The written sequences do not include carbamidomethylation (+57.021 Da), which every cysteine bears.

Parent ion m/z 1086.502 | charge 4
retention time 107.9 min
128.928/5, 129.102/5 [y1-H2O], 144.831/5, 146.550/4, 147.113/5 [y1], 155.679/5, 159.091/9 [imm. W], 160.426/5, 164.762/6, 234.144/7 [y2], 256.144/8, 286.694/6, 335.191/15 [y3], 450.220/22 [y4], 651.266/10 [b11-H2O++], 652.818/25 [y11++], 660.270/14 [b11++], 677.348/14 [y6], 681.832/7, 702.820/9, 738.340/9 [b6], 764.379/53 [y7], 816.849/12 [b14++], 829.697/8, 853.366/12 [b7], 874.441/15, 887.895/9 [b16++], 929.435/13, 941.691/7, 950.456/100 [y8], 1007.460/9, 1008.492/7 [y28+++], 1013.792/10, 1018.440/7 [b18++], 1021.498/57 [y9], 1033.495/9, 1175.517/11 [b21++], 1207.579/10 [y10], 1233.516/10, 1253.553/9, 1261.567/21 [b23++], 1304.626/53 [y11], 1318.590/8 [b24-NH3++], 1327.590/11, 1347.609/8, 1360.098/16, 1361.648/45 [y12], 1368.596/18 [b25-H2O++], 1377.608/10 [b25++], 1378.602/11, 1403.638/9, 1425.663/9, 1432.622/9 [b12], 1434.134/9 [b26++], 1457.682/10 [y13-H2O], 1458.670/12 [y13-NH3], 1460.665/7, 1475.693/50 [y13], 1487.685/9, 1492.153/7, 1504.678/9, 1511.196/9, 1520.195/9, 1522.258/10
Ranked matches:
- NK(+42.01)HMNADTDYSIAEAAFNKGETAMTINGPWAWSNIDTSK selected as M+1: 0.85
- (+42.01)-NKHMNADTDYSIAEAAFNKGETAMTINGPWAWSNIDTSK selected as M+1: 0.15
Same sequence; the site is what is uncertain.
Modified residues: acetylation on K2 | Explained intensity: 71% | Cleavages seen: 22 of 38 | Protein: Maltose/maltodextrin-binding periplasmic protein (malE, P0AEX9) | Position in protein: 227-265 | Organism: Escherichia coli | Neutral mass: 4341.979 Da (M+1 peak)

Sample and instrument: Source organism: Homo sapiens. Sample conditions: material: recombinant DNMT3A1 (1-427) in complex with H3Kc36me2 nucleosomes; treatment: EDC/sulfo-NHS cross-linking; extract: gel bands above DNMT3A1 1-427, tryptic digest. Digestion was done with trypsin. Measurements were performed with Orbitrap Fusion Lumos as the instrument.